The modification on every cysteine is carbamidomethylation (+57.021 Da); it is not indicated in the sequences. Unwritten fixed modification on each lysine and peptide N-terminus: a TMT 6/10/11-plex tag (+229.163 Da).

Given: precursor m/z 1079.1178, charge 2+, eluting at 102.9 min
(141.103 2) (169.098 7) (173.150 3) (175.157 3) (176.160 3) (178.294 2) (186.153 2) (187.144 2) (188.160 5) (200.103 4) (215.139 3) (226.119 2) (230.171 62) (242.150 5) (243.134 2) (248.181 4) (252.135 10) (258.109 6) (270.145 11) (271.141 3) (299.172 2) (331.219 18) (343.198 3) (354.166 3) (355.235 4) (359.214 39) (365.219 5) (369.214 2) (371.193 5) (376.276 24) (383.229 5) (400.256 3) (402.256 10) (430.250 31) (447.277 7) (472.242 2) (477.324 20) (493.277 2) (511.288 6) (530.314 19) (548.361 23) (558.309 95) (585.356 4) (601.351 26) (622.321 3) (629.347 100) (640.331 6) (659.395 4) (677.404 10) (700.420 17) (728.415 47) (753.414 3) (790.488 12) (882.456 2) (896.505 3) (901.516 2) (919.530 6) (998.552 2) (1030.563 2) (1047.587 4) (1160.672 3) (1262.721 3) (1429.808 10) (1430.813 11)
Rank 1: EAQAVPATLQELEATK (very high)
PTMs: only the fixed ones
Elemental formula: C89[13C]8H163N21[15N]2O31
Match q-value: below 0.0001
Protein: Plectin (Plec, Q9QXS1)
Position in protein: 1259-1274
Taxon: Mus musculus
Order not fixed by the main ion series: P6-A7
Interpreted peaks:
141.103	PA-CO internal
169.098	PA internal
187.144	TL-CO internal
200.103	AQ internal
215.139	TL internal
230.171	whole tag
242.150	LQ internal
243.134	EL internal
252.135	PAT-H2O internal
258.109	QE internal
270.145	PAT internal
271.141	AQA internal
299.172	QAV internal
331.219	a1
343.198	TLQ internal
359.214	b1
369.214	VPAT internal
371.193	LQE internal
376.276	y1
383.229	PATL internal
402.256	a2
430.250	b2
472.242	TLQE internal
477.324	y2
511.288	PATLQ internal
530.314	a3
548.361	y3
558.309	b3
601.351	a4
629.347	b4
640.331	PATLQE internal
659.395	y4-H2O
677.404	y4
700.420	a5
728.415	b5
790.488	y5
896.505	b7
901.516	y6-H2O
919.530	y6
1030.563	y7-NH3
1047.587	y7
1160.672	y8
1429.808	y11
1430.813	y11 isotope

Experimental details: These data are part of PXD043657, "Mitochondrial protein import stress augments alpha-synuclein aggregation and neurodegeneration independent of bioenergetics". Material from Mus musculus was analysed. Experimental condition: material: spinal cord, Triton X-100 insoluble fraction; extract: 0.5% Triton X-100 insoluble fraction. The sample was digested using trypsin. Instrument | Orbitrap Fusion Lumos.